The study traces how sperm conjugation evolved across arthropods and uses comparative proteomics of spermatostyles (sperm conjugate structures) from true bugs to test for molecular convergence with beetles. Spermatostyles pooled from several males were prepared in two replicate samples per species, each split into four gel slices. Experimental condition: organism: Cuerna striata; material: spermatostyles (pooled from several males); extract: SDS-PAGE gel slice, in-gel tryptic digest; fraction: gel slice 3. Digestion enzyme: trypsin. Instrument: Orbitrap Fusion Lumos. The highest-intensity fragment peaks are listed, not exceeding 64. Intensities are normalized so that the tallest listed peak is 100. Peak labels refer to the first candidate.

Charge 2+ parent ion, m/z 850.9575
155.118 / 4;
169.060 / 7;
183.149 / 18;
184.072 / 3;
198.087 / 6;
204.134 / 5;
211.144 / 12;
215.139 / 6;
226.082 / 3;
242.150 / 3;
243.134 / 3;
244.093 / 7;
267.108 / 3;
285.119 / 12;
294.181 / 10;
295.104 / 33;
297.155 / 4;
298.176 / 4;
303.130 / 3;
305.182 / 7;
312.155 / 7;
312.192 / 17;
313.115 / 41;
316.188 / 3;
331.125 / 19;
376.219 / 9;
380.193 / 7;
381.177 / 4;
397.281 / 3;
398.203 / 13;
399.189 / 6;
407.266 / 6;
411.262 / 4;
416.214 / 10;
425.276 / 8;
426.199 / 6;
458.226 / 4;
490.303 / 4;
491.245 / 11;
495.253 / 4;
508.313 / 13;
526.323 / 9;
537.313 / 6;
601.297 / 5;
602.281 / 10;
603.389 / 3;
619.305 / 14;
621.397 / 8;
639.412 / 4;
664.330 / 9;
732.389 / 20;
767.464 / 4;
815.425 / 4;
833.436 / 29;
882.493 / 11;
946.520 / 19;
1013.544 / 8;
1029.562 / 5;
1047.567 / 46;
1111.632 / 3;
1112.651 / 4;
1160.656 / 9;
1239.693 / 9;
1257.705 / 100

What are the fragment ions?
1257.705,y12
1047.567,y10
313.115,b4-H2O
833.436,y8
732.389,y7
946.520,y9
331.125,b4
183.149,internal-IP-CO
312.192,internal-PIT
619.305,y6
211.144,internal-IP
491.245,y5
294.181,internal-PIT-H2O
602.281,y6-NH3
526.323,internal-PITLT
376.219,y4
1239.693,y12-H2O
1160.656,y11
425.276,internal-IPIT
305.182,y3
169.060,b2-H2O
244.093,b3
426.199,b5-H2O
215.139,internal-IT
1029.562,y10-H2O
204.134,y2
601.297,y6-H2O
458.226,internal-TLQD
815.425,y8-H2O
411.262,internal-SIPI
298.176,internal-SIP
639.412,internal-PITLTL
242.150,internal-LQ
226.082,b3-H2O
316.188,internal-TLT
303.130,a4

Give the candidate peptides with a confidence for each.
EGGSIPITLTLQDATGK
Reliability: 99%
Other contenders: none

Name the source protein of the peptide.
Peptidase M20 dimerisation domain-containing protein (g.19009, A0A1B6G8F7, Cuerna arida), residues 274 to 290.